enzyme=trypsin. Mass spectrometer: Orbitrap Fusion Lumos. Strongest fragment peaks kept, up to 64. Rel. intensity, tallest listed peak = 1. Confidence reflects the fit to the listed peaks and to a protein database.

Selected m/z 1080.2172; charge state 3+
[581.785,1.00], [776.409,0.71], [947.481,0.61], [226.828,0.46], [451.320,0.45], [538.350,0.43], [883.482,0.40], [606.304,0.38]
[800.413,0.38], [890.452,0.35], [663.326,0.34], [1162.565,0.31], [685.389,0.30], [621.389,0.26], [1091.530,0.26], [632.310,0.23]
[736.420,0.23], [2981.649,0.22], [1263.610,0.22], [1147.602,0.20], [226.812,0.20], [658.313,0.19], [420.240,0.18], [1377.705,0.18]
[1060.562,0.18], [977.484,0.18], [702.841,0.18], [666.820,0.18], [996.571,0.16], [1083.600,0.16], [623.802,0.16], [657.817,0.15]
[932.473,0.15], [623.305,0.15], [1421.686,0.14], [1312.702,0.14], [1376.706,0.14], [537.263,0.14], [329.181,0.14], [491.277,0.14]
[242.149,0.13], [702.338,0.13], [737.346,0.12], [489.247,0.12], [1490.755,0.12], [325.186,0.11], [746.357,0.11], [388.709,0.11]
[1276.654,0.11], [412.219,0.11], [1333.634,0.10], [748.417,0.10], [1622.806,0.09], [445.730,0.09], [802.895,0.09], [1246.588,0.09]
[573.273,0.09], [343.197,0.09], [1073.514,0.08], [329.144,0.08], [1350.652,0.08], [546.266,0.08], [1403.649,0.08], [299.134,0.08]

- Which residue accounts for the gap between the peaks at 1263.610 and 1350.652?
  The difference is 87.042, which corresponds to serine (S), residue mass 87.032.

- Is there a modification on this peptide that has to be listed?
  Affirmative: a TMTpro tag on the N-terminus, deamidation on N3, oxidation on M23 and a TMTpro tag on K25.

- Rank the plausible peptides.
  (tmtpro)-DAN(deam)GINSNATSASLQLTQSIFDM(ox)SK(tmtpro)
Conf.: 99%

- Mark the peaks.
  - 451.320: y1
- 538.350: y2
- 685.389: y3
- 343.197: y3²⁺
- 800.413: y4
- 947.481: y5
- 1060.562: y6
- 1147.602: y7
- 1376.706: y9
- 420.240: b1
- 491.277: b2
- 606.304: b3
- 663.326: b4
- 776.409: b5
- 890.452: b6
- 977.484: b7
- 1091.530: b8
- 1162.565: b9
- 1263.610: b10
- 1350.652: b11
- 1421.686: b12
- 621.389: y3-CH4SO
- 736.420: y4-CH4SO
- 883.482: y5-CH4SO
- 996.571: y6-CH4SO
- 1083.600: y7-CH4SO
- 1312.702: y9-CH4SO
- 1073.514: b8-H2O
- 1246.588: b10-NH3
- 748.417: a5
- 242.149: int. LQ
- 329.181: int. SLQ
- 1377.705: y9+i